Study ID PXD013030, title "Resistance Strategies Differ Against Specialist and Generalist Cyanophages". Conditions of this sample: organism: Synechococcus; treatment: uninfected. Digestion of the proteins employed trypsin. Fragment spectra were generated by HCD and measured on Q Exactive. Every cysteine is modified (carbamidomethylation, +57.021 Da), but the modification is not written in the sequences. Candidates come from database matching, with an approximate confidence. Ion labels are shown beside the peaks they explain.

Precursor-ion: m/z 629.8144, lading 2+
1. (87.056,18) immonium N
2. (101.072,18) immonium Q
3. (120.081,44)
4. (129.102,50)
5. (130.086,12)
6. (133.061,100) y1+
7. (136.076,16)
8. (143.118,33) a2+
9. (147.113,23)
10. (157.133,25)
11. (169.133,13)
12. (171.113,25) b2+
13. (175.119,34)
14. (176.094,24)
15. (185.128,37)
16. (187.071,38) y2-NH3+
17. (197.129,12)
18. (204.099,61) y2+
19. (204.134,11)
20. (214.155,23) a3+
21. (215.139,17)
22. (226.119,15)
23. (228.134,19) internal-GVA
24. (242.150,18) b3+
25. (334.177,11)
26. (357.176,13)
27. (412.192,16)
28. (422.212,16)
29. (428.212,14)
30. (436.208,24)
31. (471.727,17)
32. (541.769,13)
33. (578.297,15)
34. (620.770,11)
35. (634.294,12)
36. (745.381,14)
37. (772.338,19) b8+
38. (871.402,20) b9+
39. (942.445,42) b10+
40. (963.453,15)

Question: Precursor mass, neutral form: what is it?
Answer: By the relation M = (m/z − 1.00728) × 2, M is 1257.614 Da.

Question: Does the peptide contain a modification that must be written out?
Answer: Nope.

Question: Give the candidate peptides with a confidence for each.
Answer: AVAQGQCGVALAN
How sure: firm